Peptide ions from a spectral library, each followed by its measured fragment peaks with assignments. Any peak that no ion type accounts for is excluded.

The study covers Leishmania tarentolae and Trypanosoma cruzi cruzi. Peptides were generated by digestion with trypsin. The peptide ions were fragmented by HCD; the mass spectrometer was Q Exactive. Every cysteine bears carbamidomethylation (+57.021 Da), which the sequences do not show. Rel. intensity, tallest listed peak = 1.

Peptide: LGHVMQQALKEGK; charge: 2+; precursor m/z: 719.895
[110.0715 0.649] "H immonium"
[129.1024 0.441] "y1-H2O"
[130.0866 0.056] "y1-NH3"
[147.1129 0.066] "y1"
[186.1240 0.061] "y2-H2O"
[195.0881 0.076] "internal GH"
[204.1342 0.373] "y2"
[209.1396 0.144] "internal HV-CO"
[237.1348 0.164] "internal HV"
[290.1635 0.044] "b3-H2O"
[308.1711 1.000] "b3"
[315.1656 0.172] "y3-H2O"
[333.1777 0.271] "y3"
[379.2443 0.176] "a4"
[407.2395 0.334] "b4"
[461.2690 0.211] "y4"
[538.2805 0.108] "b5"
[574.3580 0.057] "y5"
[645.3961 0.105] "y6"
[666.3330 0.056] "b6"
[756.4317 0.051] "y7-NH3"
[773.4485 0.092] "y7"
[794.3952 0.070] "b7"
[865.4442 0.204] "b8"
[884.4886 0.052] "y8-NH3"
[901.5145 0.120] "y8"
[978.5139 0.153] "b9"
[1032.5438 0.390] "y9"
[1131.6251 0.186] "y10"
Assignment confidence: almost certain, 99%

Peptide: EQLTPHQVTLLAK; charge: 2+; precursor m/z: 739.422
[102.0553 0.164] "a1"
[110.0717 0.099] "H immonium"
[129.1023 0.406] "y1-H2O"
[130.0864 0.296] "y1-NH3"
[147.1128 0.553] "y1"
[187.1440 0.133] "internal LT-CO"
[200.1396 0.078] "y2-H2O"
[207.1242 0.057] "internal PH-CO"
[215.1391 0.265] "internal LT"
[218.1501 0.570] "y2"
[235.1186 0.196] "internal PH"
[240.0978 0.599] "b2-H2O"
[241.0813 0.111] "b2-NH3"
[258.1084 0.996] "b2"
[331.2337 0.176] "y3"
[343.1990 0.046] "a3"
[353.1815 0.336] "b3-H2O"
[363.1774 0.119] "internal PHQ"
[371.1919 0.323] "b3"
[444.3193 0.064] "y4"
[454.2309 0.317] "b4-H2O"
[462.2460 0.081] "internal PHQV"
[472.2392 0.104] "b4"
[503.8057 0.077] "y9^2"
[545.3647 0.142] "y5"
[563.2910 0.106] "internal PHQVT"
[644.4343 0.109] "y6"
[676.3794 0.124] "internal PHQVTL"
[772.4945 0.138] "y7"
[834.4102 0.047] "b7"
[909.5552 0.125] "y8"
[933.4749 0.070] "b8"
[1006.6056 1.000] "y9"
[1034.5161 0.066] "b9"
[1107.6534 0.217] "y10"
[1129.6001 0.119] "b10-H2O"
[1147.6033 0.095] "b10"
[1220.7317 0.145] "y11"
[1242.6857 0.061] "b11-H2O"
Assignment confidence: almost certain, 99%

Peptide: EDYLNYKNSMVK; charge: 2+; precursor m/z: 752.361
[104.0532 0.120] "M immonium"
[129.1023 0.772] "y1-H2O"
[130.0865 0.199] "y1-NH3"
[136.0758 1.000] "Y immonium"
[147.1127 0.426] "y1"
[227.0648 0.116] "b2-H2O"
[245.0768 0.409] "b2"
[246.1816 0.151] "y2"
[390.1259 0.120] "b3-H2O"
[408.1420 0.257] "b3"
[560.2839 0.093] "y5-H2O"
[578.2983 0.174] "y5"
[706.3903 0.162] "y6"
[869.4521 0.206] "y7"
[983.5062 0.358] "y8"
[1096.5747 0.104] "y9"
Assignment confidence: almost certain, 99%

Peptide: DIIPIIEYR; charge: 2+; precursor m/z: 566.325
[86.0969 0.859] "L/I immonium"
[136.0758 0.021] "Y immonium"
[158.0925 0.014] "y1-NH3"
[175.1189 0.075] "y1"
[183.1492 0.278] "internal IP-CO"
[201.1233 0.756] "a2"
[211.1440 0.180] "internal IP"
[229.1182 0.683] "b2"
[321.1543 0.018] "y2-NH3"
[324.2274 0.029] "internal IIP"
[338.1821 0.163] "y2"
[342.2011 0.033] "b3"
[395.7268 0.055] "y6^2"
[453.2690 0.037] "internal PIIE"
[467.2253 0.061] "y3"
[580.3094 0.269] "y4"
[693.3940 0.120] "y5"
[773.4231 0.027] "y6-NH3"
[790.4459 1.000] "y6"
[903.5294 0.060] "y7"
Assignment confidence: almost certain, 99%

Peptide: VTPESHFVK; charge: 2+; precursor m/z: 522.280
[74.0609 0.095] "T immonium"
[84.0452 0.186] "E-H2O immonium"
[84.0815 0.145] "K-NH3 immonium"
[102.0554 0.865] "E immonium"
[110.0719 0.123] "H immonium"
[120.0807 0.092] "F immonium"
[129.1024 0.270] "y1-H2O"
[130.0867 0.164] "y1-NH3"
[147.1133 0.344] "y1"
[173.1288 1.000] "a2"
[201.1236 0.650] "b2"
[246.1810 0.090] "y2"
[372.1694 0.084] "internal SHF"
[422.2236 0.134] "y7^2"
[451.1940 0.095] "internal PESH"
[471.2353 0.076] "internal SHFV"
[598.2628 0.163] "internal PESHF"
[617.3424 0.216] "y5"
[697.3296 0.161] "internal PESHFV"
[746.3885 0.254] "y6"
[843.4384 0.719] "y7"
Assignment confidence: highly likely, 95%